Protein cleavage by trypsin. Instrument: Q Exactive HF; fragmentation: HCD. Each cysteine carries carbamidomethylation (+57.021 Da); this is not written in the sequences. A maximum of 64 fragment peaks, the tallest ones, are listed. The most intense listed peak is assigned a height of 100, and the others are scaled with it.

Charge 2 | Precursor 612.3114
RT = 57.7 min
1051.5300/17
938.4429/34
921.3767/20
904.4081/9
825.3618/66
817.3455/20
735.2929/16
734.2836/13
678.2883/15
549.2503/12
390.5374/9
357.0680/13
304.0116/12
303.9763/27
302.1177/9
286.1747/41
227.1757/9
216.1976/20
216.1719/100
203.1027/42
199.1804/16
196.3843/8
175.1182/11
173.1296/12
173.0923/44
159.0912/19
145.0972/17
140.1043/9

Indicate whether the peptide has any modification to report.
Negative.

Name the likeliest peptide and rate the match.
TALIFEGTDEK - very strong, 99%

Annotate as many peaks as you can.
145.0972 = a2, 173.0923 = b2, 286.1747 = b3, 549.2503 = y5, 678.2883 = y6, 825.3618 = y7, 938.4429 = y8, 1051.5300 = y9

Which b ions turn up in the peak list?
b2 and b3.

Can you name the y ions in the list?
y5, y6, y7, y8 and y9.